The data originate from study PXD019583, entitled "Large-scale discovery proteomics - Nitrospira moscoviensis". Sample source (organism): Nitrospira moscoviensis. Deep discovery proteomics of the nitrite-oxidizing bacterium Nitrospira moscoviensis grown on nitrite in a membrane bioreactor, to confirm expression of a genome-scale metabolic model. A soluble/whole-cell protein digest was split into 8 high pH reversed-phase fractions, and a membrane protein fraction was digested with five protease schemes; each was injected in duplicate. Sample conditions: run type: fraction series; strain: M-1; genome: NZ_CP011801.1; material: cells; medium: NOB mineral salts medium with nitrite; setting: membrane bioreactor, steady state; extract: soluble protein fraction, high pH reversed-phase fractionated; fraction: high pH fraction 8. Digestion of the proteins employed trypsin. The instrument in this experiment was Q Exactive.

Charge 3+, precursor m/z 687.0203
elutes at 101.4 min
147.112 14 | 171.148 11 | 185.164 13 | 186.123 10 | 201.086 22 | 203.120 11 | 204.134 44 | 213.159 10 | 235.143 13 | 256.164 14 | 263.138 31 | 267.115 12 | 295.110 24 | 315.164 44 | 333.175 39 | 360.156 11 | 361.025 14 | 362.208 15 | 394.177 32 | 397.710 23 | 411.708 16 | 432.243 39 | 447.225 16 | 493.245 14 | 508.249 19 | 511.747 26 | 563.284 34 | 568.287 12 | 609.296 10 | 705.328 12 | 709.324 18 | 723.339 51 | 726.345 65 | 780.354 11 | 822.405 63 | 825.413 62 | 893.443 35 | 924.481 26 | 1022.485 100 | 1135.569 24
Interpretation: IADHATNVAELVVYMVEGK
Assignment confidence: almost certain
Modified residues: none | Molecular formula: C91H147N23O29S | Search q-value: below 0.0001 | Source protein: Phosphate-specific transport system accessory protein PhoU (phoU, A0A0K2GJG8) | Organism: Nitrospira moscoviensis | Order not shown by the fragments: I1-A5
Assignments:
- y1, 147.112
- internal-LV-CO, 185.164
- y2-H2O, 186.123
- internal-AE, 201.086
- y2, 204.134
- internal-LV, 213.159
- internal-VY-CO, 235.143
- internal-VY, 263.138
- internal-YM-CO, 267.115
- internal-YM, 295.110
- y3-H2O, 315.164
- y3, 333.175
- internal-MVE, 360.156
- internal-VVY, 362.208
- internal-VYM, 394.177
- b8++, 411.708
- y4, 432.243
- b9++, 447.225
- internal-VVYM, 493.245
- b5, 508.249
- b10++, 511.747
- y5, 563.284
- b11++, 568.287
- b6, 609.296
- b7-H2O, 705.328
- y6-NH3, 709.324
- b7, 723.339
- y6, 726.345
- b8, 822.405
- y7, 825.413
- b9, 893.443
- y8, 924.481
- b10, 1022.485
- b11, 1135.569